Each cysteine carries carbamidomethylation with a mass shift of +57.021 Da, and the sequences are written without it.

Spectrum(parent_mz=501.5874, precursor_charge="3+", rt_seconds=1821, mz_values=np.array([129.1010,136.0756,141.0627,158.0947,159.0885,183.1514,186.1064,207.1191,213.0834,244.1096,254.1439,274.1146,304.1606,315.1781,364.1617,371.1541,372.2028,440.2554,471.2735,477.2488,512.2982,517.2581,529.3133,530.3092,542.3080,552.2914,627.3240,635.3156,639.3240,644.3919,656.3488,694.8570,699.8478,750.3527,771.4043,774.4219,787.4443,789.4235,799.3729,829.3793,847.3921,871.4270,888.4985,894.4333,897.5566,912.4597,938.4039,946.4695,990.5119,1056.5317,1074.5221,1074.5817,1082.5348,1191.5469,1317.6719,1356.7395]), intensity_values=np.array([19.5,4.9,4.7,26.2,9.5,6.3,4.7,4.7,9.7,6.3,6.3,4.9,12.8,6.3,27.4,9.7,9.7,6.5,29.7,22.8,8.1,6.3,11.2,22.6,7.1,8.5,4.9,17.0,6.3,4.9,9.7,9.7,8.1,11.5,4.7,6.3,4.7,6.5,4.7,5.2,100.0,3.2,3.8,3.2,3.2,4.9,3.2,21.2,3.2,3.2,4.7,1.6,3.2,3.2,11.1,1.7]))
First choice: NAGWKVPDSAICGK
Confidence: 0.99
Close rivals: none close
Mods: only the fixed ones
Molecular formula: C65H103N19O20S
Calculated mass: 1501.7347 Da
Bond coverage: 9 of 13
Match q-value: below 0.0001
Fragment matches: 129.1010 -> y1-H2O; 158.0947 -> a2; 244.1096 -> internal GW; 364.1617 -> y3; 371.1541 -> internal PDSA; 372.2028 -> internal GWK; 471.2735 -> internal GWKV; 477.2488 -> y4; 635.3156 -> y6; 639.3240 -> b6-NH3; 656.3488 -> b6; 694.8570 -> y13 2+; 750.3527 -> y7; 829.3793 -> y8-H2O; 847.3921 -> y8; 946.4695 -> y9; 1056.5317 -> y10-H2O; 1074.5817 -> y10; 1317.6719 -> y12

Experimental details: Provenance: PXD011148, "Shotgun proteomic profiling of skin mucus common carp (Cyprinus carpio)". Taxonomy: Cyprinus carpio. The peptides come from proteins digested with trypsin. Measurements were performed with TripleTOF 5600 as the instrument.